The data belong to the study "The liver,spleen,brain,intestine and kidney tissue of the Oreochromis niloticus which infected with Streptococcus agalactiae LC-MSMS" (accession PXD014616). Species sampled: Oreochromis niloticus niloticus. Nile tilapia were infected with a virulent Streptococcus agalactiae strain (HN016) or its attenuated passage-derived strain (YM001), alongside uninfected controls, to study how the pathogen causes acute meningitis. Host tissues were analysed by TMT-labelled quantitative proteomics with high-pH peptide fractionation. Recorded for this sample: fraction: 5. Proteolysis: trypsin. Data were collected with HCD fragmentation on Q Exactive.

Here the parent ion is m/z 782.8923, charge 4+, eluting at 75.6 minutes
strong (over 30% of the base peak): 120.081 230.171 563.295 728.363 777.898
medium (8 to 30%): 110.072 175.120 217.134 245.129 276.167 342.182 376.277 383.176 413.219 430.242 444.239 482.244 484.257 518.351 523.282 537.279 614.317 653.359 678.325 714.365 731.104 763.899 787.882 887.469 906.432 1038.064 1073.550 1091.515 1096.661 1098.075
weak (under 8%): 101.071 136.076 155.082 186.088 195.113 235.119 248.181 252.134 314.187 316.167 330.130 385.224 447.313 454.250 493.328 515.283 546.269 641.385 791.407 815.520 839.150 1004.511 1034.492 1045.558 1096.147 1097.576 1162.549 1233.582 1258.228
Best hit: (tmt)-QGTHPHWPGPMVPPFAAGGADLDPFGSR, high
Modifications: a TMT 6/10/11-plex tag on the N-terminus | Molecular formula: C140[13C]4H207N38[15N]O38S | Calculated mass: 3127.5289 Da | Explained intensity: 71% | Cleavages seen: 15 of 27 | Source protein: Proteasome inhibitor PI31 subunit (PSMF1, A0A669F9M0) | Position in protein: 231-258 | Protein's organism: Oreochromis niloticus | Observed mass: 3127.540 Da
What each peak is: 101.071 = Q immonium; 110.072 = H immonium; 120.081 = F immonium; 155.082 = internal-PG; 175.120 = y1; 186.088 = internal-AGG; 195.113 = internal-PP; 217.134 = internal-PF-CO; 230.171 = tag ion; 235.119 = internal-HP; 245.129 = internal-PF; 252.134 = internal-PGP; 316.167 = internal-PFA; 342.182 = internal-PPF; 383.176 = internal-PGPM; 413.219 = internal-PPFA; 444.239 = b6²⁺; 482.244 = internal-PGPMV; 484.257 = internal-PPFAA; 537.279 = b7²⁺; 563.295 = y5; 614.317 = b9²⁺; 653.359 = b4; 678.325 = y6; 728.363 = b11²⁺; 777.898 = b12²⁺; 787.882 = y16²⁺; 791.407 = y7; 887.469 = b6; 906.432 = y8; 1034.492 = y10; 1045.558 = a7; 1073.550 = b7; 1091.515 = y11; 1162.549 = y12; 1233.582 = y13